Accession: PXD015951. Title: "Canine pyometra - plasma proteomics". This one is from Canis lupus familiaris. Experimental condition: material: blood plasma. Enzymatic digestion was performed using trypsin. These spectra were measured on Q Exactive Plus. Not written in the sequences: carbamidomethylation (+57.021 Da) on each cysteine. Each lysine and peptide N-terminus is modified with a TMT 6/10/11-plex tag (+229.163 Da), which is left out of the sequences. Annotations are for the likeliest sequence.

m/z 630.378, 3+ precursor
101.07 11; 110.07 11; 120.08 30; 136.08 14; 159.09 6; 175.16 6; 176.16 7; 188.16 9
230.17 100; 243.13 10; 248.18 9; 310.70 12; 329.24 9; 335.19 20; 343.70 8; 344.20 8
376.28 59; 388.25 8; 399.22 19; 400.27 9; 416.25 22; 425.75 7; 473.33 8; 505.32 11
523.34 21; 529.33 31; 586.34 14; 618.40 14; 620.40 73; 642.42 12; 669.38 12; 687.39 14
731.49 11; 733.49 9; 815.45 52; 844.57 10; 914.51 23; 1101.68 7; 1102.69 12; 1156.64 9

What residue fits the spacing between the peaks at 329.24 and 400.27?
The observed gap, 71.03, agrees with the residue mass of alanine (A), 71.04.

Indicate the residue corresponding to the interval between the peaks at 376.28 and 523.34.
Gap 147.06: phenylalanine (F), residue mass 147.07.

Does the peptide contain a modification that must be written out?
No, none to report.

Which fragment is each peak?
ion	m/z
y1	376.28
y2	523.34
y3	620.40
y3^2+	310.70
y4	733.49
b1	329.24
b2	400.27
b4	586.34
b5	687.39
b6	815.45
b7	914.51
b9	1156.64
b5-18	669.38
int. LE	243.13
imm. Q	101.07
imm. F	120.08
cleaved tag	230.17

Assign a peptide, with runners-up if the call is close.
VAEGTQVLELPFK - 0.99

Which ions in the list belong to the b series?
b1, b2, b4, b5, b6, b7 and b9.